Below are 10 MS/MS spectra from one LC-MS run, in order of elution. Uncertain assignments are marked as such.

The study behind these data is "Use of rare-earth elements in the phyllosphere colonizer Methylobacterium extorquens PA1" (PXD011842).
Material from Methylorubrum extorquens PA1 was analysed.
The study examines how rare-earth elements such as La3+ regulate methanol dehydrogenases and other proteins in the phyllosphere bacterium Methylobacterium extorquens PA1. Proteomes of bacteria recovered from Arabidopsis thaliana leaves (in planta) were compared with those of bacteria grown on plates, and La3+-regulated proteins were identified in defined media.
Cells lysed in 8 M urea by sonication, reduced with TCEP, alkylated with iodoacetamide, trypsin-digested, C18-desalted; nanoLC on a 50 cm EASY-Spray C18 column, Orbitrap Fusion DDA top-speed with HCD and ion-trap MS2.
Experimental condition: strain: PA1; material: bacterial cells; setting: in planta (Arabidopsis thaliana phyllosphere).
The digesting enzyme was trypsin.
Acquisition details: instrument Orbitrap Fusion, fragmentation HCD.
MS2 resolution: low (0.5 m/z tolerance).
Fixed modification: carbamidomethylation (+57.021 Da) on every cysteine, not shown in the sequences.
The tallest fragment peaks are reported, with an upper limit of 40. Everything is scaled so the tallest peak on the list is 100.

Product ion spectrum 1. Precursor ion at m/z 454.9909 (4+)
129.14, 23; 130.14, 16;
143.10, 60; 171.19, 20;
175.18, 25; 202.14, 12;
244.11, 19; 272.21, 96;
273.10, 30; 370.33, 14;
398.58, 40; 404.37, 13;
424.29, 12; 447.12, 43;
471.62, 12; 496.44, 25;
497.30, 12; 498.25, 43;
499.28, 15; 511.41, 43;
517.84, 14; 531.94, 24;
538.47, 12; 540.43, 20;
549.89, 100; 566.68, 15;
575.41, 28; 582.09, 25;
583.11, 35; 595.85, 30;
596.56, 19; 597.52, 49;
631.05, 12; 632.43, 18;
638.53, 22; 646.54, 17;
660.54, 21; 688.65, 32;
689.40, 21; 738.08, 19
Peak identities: 175.18 [y1+ +R], 272.21 [y2+ +P], 498.25 [y4+ +PE], 511.41 [y14+++], 549.89 [y15+++ +D], 583.11 [y16+++ +V], 171.19 [b2+ +AV], 496.44 [b10++], 531.94 [b11++ +A], 595.85 [b12++ +Q], 660.54 [b13++ +E], 143.10 [a2+], 499.28 [y4+ M+1]
Proposed sequence: AVDAGRPRPAAQEPEPR (high, 99%)
Residues the ladder does not order: A4-A10, P14-E15

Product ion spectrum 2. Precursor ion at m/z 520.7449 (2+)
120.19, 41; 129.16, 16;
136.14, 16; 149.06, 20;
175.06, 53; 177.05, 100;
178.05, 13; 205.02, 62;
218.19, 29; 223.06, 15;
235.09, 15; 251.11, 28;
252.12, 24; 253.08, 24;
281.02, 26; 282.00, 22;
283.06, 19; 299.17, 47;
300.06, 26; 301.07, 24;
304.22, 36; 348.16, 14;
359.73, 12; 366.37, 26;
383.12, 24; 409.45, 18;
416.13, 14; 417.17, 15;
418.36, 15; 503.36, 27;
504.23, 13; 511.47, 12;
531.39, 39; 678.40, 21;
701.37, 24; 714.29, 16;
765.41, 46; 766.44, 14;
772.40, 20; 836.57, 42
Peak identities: 175.06 [y1+ +R], 304.22 [y2+ +E], 417.17 [y3+ +I], 531.39 [y4+ +N], 678.40 [y5+ +M(ox)], 765.41 [y6+ +S], 836.57 [y7+ +A], 205.02 [b2+ +GF], 177.05 [a2+], 120.19 [imm F], 766.44 [y6+ M+1]
Proposed sequence: GFASM(ox)NIER (high, 99%)
Residues the ladder does not order: G1-F2

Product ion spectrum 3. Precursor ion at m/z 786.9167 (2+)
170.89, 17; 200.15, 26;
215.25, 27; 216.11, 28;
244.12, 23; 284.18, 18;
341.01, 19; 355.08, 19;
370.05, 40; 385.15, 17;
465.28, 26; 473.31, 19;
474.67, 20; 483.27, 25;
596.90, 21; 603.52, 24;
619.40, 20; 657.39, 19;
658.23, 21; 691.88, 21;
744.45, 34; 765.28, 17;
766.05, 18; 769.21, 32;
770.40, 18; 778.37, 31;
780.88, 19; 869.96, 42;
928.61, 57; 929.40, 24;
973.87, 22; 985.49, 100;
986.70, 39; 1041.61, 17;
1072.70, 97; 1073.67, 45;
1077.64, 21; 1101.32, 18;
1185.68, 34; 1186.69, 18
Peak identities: 603.52 [y5+], 928.61 [y8+ +PDI], 985.49 [y9+ +G], 1072.70 [y10+ +S], 1185.68 [y11+ +L], 200.15 [b3+ +AAG], 370.05 [b5-H2O+], 483.27 [b6-H2O+], 473.31 [a6+], 1041.61 [a12+], 778.37 [parent-H2O++], 1073.67 [y10+ M+1], 1186.69 [y11+ M+1]
Proposed sequence: AAGSTLSGPDIVETVR (fairly high, 90%)
Residues the ladder does not order: A1-G3, S4-T5, P9-I11, V12-R16

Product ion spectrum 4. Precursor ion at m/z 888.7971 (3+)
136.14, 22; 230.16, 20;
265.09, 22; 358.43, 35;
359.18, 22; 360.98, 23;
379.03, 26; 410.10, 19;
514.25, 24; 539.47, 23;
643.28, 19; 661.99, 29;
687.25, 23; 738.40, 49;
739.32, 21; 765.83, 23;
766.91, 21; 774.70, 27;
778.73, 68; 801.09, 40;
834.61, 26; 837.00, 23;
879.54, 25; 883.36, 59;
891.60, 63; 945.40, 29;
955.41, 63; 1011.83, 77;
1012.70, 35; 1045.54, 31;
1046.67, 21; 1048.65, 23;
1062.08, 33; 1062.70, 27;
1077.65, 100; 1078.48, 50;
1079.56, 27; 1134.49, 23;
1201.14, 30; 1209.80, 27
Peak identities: 738.40 [y7+], 1077.65 [y10+ +PEI], 539.47 [y10++], 778.73 [y15++], 955.41 [y18++ +KPK], 1011.83 [y19++ +L], 1062.08 [y20++ +T], 1201.14 [y22++ +NY], 801.09 [y22+++], 265.09 [b2+ +YT], 643.28 [b5+ +NYT], 514.25 [a4+], 379.03 [b3+ or b6++], 136.14 [imm Y], 739.32 [y7+ M+1], 1078.48 [y10+ M+1]
Proposed sequence: YTNYTLKPKPGPNLPEIFQGGSSR (fairly high, 90%)
Residues the ladder does not order: Y1-T2, N3-Y4, K7-K9, P10-L14, P15-I17, F18-R24

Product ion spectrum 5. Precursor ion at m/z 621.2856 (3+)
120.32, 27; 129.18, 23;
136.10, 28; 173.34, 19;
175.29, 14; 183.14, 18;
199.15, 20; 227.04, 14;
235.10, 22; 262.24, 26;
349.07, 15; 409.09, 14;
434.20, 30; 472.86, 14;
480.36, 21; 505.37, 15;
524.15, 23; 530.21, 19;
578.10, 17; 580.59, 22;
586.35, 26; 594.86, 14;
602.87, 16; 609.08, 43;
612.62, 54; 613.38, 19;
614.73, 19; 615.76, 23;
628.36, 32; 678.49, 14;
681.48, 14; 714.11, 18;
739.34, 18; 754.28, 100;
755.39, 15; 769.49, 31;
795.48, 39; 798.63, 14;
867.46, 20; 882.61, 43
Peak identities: 175.29 [y1+ +R], 262.24 [y2+ +S], 754.28 [y6+], 867.46 [y7+ +I], 769.49 [b7+], 882.61 [b8+ +L], 615.76 [parent-H2O+++], 755.39 [y6+ M+1]
Proposed sequence: EGQEPEVLLIGCCDSR (fairly high, 90%)
Residues the ladder does not order: E1-V7, G11-D14

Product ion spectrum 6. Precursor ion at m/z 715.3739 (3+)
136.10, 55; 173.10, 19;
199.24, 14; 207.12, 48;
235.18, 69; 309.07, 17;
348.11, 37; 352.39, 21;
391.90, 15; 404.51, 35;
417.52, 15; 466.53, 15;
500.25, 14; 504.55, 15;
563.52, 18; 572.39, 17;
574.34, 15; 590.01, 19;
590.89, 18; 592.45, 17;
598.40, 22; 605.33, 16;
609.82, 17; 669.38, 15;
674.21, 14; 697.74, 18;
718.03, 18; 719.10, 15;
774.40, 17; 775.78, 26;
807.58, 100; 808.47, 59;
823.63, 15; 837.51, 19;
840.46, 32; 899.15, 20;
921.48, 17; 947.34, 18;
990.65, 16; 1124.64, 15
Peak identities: 500.25 [y4+], 807.58 [y7+ +PPL], 404.51 [y7++], 921.48 [y8+ +N], 899.15 [y17++], 235.18 [b2+ +YA], 348.11 [b3+ +I], 840.46 [b8+], 1124.64 [b11+ +LNG], 669.38 [b13++ +VN], 718.03 [b14++ +P], 207.12 [a2+], 136.10 [imm Y], 808.47 [y7+ M+1]
Proposed sequence: YAIIGNHALNGVNPPLHAWS (fairly high, 90%)
Residues the ladder does not order: Y1-A2, I4-A8, L9-G11, P15-L16, H17-S20

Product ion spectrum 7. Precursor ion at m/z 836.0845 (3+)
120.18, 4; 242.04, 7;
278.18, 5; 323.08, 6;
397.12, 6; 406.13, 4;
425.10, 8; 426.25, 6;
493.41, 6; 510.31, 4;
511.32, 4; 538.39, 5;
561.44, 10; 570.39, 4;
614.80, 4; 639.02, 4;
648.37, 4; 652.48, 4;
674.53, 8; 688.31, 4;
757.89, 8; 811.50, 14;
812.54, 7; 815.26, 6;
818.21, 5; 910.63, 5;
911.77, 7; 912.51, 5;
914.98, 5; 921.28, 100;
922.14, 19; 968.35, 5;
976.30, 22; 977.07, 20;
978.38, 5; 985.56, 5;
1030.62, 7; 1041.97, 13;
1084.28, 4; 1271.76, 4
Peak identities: 561.44 [y5+], 674.53 [y6+ +I], 811.50 [y7+ +H], 910.63 [y8+ +V], 1271.76 [y11+ +DVF], 757.89 [y14++ +GGK], 815.26 [y15++ +D], 921.28 [y17++ +PD], 1041.97 [y19++ +IQ], 278.18 [b3+ +GYG], 538.39 [b5+ +FI], 648.37 [b6-H2O+], 510.31 [a5+], 976.30 [y18-H2O++ or b9-NH3+], 120.18 [imm F], 812.54 [y7+ M+1]
Proposed sequence: GYGFIQPDDGGKDVFVHISAVER (high, 99%)
Residues the ladder does not order: G1-G3, P7-D8, G10-K12, D13-F15, S19-R23

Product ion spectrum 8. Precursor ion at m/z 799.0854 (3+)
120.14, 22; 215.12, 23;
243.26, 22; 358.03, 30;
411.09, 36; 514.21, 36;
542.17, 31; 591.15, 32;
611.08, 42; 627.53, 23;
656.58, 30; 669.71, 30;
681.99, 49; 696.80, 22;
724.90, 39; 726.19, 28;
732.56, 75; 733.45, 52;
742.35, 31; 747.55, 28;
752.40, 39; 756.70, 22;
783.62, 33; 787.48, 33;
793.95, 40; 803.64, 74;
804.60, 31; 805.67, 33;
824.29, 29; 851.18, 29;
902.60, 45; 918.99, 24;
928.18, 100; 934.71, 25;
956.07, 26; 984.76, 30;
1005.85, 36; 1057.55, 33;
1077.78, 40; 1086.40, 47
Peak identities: 732.56 [y7+], 803.64 [y8+ +A], 902.60 [y9+ +V], 656.58 [y20+++], 243.26 [b2+ +EL], 696.80 [b14++], 747.55 [b15++ +T], 215.12 [a2+ or b4++], 358.03 [b3+ or y7-H2O++], 804.60 [y8+ M+1]
Proposed sequence: ELDAIPSRGPDAAVTVAGTVGGWR (fairly high, 90%)
Residues the ladder does not order: E1-L2, D3-A4, I5-V14, G18-R24

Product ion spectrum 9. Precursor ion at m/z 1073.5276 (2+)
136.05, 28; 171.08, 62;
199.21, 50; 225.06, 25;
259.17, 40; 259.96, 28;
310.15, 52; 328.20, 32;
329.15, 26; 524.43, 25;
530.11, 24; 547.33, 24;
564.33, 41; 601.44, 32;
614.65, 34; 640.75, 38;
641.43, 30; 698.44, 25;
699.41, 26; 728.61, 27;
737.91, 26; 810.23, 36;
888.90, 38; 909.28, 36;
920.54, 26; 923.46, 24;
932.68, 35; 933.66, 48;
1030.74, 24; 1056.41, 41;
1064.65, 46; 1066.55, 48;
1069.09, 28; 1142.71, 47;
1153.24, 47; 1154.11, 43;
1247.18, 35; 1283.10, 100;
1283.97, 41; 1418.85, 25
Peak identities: 564.33 [y4+], 1142.71 [y10+], 171.08 [b2+ +VA], 547.33 [y4-NH3+], 1064.65 [parent-H2O++], 136.05 [imm Y]
Proposed sequence: VAVITGGDSGM(ox)GYASAEYLLR (low, 60%)

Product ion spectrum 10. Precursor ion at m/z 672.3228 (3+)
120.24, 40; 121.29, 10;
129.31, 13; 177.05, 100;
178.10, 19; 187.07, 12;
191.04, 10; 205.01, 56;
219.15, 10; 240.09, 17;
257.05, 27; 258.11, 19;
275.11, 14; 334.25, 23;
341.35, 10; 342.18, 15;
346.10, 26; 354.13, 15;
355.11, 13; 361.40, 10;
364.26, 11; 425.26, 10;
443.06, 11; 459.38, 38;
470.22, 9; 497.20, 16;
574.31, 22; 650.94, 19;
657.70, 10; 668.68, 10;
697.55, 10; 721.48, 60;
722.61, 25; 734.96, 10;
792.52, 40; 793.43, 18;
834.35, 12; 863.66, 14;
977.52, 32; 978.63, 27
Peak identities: 275.11 [y2+ +QK], 346.10 [y3+ +A], 459.38 [y4+ +L], 574.31 [y5+ +D], 361.40 [y6++ +F], 792.52 [y7+ +A], 863.66 [y8+ +A], 977.52 [y9+ +N], 205.01 [b2+ +GF], 334.25 [b3+ +E], 497.20 [b4+ +Y], 650.94 [y12-H2O++], 187.07 [b2-H2O+], 177.05 [a2+], 721.48 [y6+ or b13++], 120.24 [imm F], 793.43 [y7+ M+1]
Proposed sequence: GFEYAEQNVNAAFDLAQK (high, 99%)
Residues the ladder does not order: G1-F2, A5-V9, Q17-K18